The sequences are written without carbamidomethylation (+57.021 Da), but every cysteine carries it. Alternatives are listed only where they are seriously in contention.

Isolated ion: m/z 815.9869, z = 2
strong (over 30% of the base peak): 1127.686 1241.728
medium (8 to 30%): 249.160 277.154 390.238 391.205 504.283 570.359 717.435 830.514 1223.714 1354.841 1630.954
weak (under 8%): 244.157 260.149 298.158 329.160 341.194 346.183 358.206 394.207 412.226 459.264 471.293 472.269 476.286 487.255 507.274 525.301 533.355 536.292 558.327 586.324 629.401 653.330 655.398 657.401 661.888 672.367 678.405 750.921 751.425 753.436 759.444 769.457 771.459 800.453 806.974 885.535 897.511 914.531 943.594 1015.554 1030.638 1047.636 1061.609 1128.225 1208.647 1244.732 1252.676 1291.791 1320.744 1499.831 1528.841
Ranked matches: {"LYINPSLLFVINPK": 0.99}
Molecular formula: C80H127N17O19; Monoisotopic mass: 1629.9494 Da; Precursor mass error: +6.0 ppm; Share of listed intensity explained: 77%; Protein's organism: Flavobacterium johnsoniae; Neutral mass: 1629.959 Da
Fragment ions:
358.206: y3 +NPK
471.293: y4 +I
570.359: y5 +V
717.435: y6 +F
830.514: y7 +L
943.594: y8 +L
1030.638: y9 +S
1127.686: y10 +P
1241.728: y11 +N
759.444: y13++ +YI
277.154: b2 +LY
390.238: b3 +I
504.283: b4 +N
914.531: b8
1061.609: b9 +F
1223.714: y11-H2O
750.921: y13-NH3++
487.255: b4-NH3
897.511: b8-NH3
249.160: a2
476.286: a4
806.974: parent-H2O++
1630.954: parent
558.327: int(PSLLF)
657.401: int(PSLLFV)
751.425: y13-NH3++ M+1

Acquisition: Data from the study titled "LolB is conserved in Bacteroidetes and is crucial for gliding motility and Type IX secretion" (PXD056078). The biological material was derived from Flavobacterium johnsoniae. Digest: trypsin. The experiment used timsTOF Pro as its mass spectrometer.